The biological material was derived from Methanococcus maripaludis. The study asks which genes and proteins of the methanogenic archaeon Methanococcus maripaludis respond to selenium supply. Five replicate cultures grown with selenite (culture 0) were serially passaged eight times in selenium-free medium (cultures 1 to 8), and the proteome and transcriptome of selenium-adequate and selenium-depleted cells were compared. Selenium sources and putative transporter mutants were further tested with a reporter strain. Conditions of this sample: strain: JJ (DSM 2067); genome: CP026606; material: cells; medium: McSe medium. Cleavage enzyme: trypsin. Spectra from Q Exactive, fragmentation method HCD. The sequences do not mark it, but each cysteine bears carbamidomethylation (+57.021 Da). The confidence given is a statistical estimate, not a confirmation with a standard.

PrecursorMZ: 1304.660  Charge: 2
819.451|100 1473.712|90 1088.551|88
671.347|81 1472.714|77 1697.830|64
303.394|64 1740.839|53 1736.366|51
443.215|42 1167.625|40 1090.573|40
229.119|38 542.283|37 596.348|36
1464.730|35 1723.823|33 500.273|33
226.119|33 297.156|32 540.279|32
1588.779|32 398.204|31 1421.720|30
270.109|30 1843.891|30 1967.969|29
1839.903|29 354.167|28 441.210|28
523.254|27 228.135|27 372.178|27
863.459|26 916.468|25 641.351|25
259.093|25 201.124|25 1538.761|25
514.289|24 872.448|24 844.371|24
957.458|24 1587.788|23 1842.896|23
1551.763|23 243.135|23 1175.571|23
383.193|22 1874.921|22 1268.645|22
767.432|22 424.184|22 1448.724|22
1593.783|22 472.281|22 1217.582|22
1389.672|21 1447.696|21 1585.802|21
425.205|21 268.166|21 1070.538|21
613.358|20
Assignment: EEIAVVQVFEGTSELNTSETK[+43.0058]VR
P(correct): 75%
Neutral mass: 2607.305 Da
Fragment ions: 863.459 y7, 1464.730 y13, 1593.783 y14, 1740.839 y15, 1839.903 y16, 1967.969 y17, 259.093 b2, 372.178 b3, 443.215 b4, 542.283 b5, 641.351 b6, 1447.696 y13-NH3, 1723.823 y15-NH3, 354.167 b3-H2O, 425.205 b4-H2O, 514.289 a5, 613.358 a6